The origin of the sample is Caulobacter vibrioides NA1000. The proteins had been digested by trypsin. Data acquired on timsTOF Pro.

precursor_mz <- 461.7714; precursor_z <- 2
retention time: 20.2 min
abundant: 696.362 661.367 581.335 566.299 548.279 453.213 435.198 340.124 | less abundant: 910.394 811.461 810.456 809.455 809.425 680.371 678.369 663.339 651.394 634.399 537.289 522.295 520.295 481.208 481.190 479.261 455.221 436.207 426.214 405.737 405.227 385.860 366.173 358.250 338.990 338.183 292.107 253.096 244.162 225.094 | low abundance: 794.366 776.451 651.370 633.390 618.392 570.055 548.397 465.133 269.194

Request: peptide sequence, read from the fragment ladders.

Precursor m/z = 461.7714, charge = 2+, neutral mass = 921.528 Da.

y ladder, read from the C-terminal end, beginning with water plus a proton (19.018):
y2 244.162: +225.144 = possibly K + P
y ion 581.335: +337.173 = a stretch of undetermined residues
y ion 696.362: +115.027 = D
y ion 809.455: +113.093 = L/I
Remaining mass between the last y ion and MH+: 113.08 = L/I

From the N-terminus, the b series, with one proton (1.007) as its origin:
b ion 479.261: +478.254 = a stretch of undetermined residues
b ion 566.299: +87.038 = S
The gap from the last b ion to the whole peptide (MH+, less water) is 338.23, which corresponds to a stretch of undetermined residues

The complement of y 581.335 lies 137.05 from b 479.261: H
The complement of y 244.162 lies 113.08 from b 566.299: L/I

From these steps alone: LLDHSL[225.144 Da]. Any L could be I.

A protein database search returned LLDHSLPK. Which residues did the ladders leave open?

Gap 225.144 -> PK (225.148)
The whole peptide comes to 921.528 Da, against 921.528 measured.

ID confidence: very high
Assigned peaks: 696.362 y6; 661.367 b6-18; 566.299 b5; 548.279 b5-18; 581.335 y5; 340.124 internal DHS; 244.162 y2; 338.183 internal HSL; 405.227 y7(2+); 366.173 internal LDH; 479.261 b4; 809.455 y7; 678.369 y6-18